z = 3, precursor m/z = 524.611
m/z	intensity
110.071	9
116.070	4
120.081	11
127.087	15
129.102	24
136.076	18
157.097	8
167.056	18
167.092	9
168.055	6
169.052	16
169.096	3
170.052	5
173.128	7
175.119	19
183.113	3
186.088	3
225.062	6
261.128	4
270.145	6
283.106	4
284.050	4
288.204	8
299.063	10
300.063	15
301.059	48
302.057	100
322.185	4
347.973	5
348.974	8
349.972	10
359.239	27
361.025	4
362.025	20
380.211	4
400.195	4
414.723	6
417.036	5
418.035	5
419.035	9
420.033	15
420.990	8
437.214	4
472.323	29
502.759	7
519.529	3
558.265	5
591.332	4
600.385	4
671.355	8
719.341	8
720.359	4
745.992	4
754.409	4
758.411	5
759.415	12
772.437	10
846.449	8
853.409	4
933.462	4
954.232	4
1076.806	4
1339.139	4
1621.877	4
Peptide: YVHTGIEDGQLAIR (almost certain, 99%)
Calculated monoisotopic mass: 1570.8104 Da
Bonds covered: 9 of 13
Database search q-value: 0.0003
Source protein: Nicotinate phosphoribosyltransferase 1 (pncB1, Q9HUP4)
Protein positions: 99-112
Organism: Pseudomonas aeruginosa
Order taken from the database: Y1-H3, T4-G5, D8-G9
Fragment annotation: 175.12 = y1; 288.20 = y2; 359.24 = y3; 472.32 = y4; 600.39 = y5; 772.44 = y7; 400.20 = b3; 558.27 = b5; 671.36 = b6; 754.41 = y7-H2O; 110.07 = imm H; 136.08 = imm Y

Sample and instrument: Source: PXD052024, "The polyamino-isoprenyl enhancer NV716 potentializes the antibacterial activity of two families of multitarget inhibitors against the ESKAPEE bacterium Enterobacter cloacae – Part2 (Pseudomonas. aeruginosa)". Taxon: Pseudomonas aeruginosa BWHPSA046. Sample conditions: strain: PAO1; material: total cell lysate; extract: streptavidin enrichment of desthiobiotin-clicked proteins. Cleavage enzyme: trypsin. The spectra were recorded on Q Exactive Plus. Fragments with a clear isotope pattern were recalculated as singly charged ions.